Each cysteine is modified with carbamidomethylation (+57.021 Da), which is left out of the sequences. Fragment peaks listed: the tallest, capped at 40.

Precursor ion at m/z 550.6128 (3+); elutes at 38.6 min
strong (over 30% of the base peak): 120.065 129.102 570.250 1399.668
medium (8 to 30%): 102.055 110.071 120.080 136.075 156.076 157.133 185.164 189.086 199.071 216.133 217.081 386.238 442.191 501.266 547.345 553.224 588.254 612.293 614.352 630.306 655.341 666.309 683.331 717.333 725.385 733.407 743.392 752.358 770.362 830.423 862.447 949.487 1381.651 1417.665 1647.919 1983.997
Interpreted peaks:
- a1, 102.055
- y1, 120.065
- a2, 189.086
- b2-H2O, 199.071
- int. SK, 216.133
- b2, 217.081
- int. ASKV, 386.238
- b4-H2O, 442.191
- y5, 547.345
- b5-H2O, 570.250
- b5, 588.254
- b6-H2O, 683.331
- y7, 733.407
- b7-H2O, 770.362
- y8, 862.447
- y9, 949.487
- b13-H2O, 1399.668
- b13, 1417.665
Peptide candidates:
- ESKDQLSEDASKVIT (confidence 0.99)
Modifications: none
Calculated mass: 1648.8156 Da
Mass error: +0.6 ppm
Explained intensity: 46%
Cleavages seen: 8 of 14
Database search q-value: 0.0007
Organism: Mus musculus
Observed mass: 1648.817 Da

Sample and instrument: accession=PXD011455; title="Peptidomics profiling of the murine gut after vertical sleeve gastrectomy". The material is from Mus musculus. Sample conditions: extract: 80% acetonitrile supernatant, HLB solid phase extraction, reduced and alkylated peptides. Protease treatment was omitted before the peptides were measured. Source instrument: Q Exactive.